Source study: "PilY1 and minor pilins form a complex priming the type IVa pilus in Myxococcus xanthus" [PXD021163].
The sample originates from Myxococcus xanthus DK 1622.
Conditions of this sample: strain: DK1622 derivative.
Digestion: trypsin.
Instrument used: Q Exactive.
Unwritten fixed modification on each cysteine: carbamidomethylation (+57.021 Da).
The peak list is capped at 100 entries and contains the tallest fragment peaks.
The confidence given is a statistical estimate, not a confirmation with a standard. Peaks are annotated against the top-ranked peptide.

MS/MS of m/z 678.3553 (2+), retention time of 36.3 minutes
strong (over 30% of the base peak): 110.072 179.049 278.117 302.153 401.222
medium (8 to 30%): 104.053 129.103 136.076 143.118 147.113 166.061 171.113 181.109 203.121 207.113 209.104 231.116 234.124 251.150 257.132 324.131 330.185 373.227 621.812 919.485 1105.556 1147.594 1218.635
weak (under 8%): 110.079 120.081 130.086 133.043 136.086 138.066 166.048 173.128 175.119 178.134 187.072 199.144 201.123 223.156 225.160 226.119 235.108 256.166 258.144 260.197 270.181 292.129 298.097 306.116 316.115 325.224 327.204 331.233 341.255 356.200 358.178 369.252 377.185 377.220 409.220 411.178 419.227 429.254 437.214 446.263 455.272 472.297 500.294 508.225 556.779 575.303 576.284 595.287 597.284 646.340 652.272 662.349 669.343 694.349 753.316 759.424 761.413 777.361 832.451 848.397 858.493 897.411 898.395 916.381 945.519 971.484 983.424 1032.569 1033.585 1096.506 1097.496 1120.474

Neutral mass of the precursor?
1354.696 Da; that is (m/z − 1.00728) times 2.

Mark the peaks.
mz,ion
175.119,y1
377.220,y3
662.349,y6
761.413,y7
832.451,y8
919.485,y9
1032.569,y10
1147.594,y11
1218.635,y12
209.104,b2
324.131,b3
437.214,b4
595.287,b6
694.349,b7
306.116,b3-H2O
181.109,a2
409.220,a4
669.343,precursor-H2O 2+
110.072,immonium H

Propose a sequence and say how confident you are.
HADISAVVADTTR (0.90)

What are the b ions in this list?
b2, b3, b4, b6 and b7.

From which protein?
Cytochrome P450 family protein (MXAN_4919, Q1D2P8), residues 52 to 64.

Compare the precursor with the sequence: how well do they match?
Error in ppm: +8.8 (calculated m/z 678.3493).

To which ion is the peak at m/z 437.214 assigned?
At m/z 437.214 the ion is b4, which denotes the first 4 residues (HADI), charge 1+.